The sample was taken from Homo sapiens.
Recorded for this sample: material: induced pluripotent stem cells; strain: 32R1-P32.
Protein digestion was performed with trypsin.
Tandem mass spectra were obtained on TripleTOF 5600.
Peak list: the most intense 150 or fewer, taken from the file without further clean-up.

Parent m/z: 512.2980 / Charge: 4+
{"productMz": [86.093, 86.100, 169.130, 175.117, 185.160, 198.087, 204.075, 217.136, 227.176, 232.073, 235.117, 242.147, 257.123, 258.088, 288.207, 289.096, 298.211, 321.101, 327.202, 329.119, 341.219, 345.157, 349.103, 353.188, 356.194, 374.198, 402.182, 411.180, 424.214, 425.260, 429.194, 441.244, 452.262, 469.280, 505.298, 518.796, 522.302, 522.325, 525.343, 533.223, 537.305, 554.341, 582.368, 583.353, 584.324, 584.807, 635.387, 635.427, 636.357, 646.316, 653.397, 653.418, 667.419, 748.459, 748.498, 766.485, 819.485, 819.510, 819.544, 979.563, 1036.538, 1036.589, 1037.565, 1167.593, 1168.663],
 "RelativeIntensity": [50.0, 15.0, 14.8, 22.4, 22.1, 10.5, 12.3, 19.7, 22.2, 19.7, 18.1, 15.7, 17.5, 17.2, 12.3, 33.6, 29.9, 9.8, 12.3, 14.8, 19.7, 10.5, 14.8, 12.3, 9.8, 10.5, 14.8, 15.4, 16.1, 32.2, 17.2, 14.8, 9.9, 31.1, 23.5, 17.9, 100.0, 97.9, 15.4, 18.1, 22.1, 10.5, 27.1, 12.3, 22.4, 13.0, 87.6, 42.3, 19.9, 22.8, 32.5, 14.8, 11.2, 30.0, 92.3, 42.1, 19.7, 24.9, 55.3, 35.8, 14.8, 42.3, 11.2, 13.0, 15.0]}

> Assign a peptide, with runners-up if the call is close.
IVQQIAILMGC[Carbamidomethyl]AILPHLR [firm]

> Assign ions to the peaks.
ion	m/z
y1 +R	175.117
y2 +L	288.207
y3 +H	425.260
y4 +P	522.325
y5 +L	635.387
y6 +I	748.498
y7 +A	819.510
y8 +C[Carbamidomethyl]	979.563
y9 +G	1036.589
y9^2	518.796
y10 +M	1167.593
b3 +IVQ	341.219
b4 +Q	469.280
b5 +I	582.368
b6 +A	653.397
b7 +I	766.485
y4-17	505.298
b7-18	748.459
internal-GC[Carbamidomethyl]A	289.096
internal-IAI	298.211
internal-MGC[Carbamidomethyl]	349.103
internal-VQQ	356.194
internal-GC[Carbamidomethyl]AI	402.182
internal-QQIA	441.244